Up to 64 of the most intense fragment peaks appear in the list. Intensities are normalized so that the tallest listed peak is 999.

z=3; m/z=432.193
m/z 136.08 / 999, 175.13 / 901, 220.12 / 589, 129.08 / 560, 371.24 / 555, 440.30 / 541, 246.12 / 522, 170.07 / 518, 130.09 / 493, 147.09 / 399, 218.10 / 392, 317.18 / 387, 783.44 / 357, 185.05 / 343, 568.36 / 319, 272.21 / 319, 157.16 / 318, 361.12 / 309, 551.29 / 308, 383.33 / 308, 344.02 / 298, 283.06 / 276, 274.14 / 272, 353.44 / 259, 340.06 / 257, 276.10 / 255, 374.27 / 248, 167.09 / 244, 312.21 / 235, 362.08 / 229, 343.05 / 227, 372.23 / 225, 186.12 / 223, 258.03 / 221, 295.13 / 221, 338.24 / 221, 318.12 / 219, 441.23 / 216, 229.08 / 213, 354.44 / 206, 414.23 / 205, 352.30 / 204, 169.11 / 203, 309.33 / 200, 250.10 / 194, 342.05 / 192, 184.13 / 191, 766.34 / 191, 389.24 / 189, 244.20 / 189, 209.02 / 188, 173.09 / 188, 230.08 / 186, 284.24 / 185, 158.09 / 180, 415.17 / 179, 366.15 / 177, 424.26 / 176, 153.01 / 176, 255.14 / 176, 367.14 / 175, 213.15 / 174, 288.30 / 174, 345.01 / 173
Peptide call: NMAPSQQS[+79.9663]PVR
Estimated probability: 0.60
Alternatives: NMAPS[+79.9663]QQSPVR, 0.35
Too few site-determining ions to place the modification firmly.
Source protein: Abl interactor 2 (Abi2, P62484) | Taxon: Mus musculus
Peak annotations for the leading candidate: 175.13 = y1 | 274.14 = y2 | 371.24 = y3 | 246.12 = b2 | 317.18 = b3 | 414.23 = b4 | 157.16 = y1-18 | 440.30 = y4-98 | 229.08 = b2-17 | 218.10 = a2

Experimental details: The analysed material came from Mus musculus. MS instrument: Orbitrap Fusion Lumos. The fragment scans are low resolution (about ±0.5 m/z).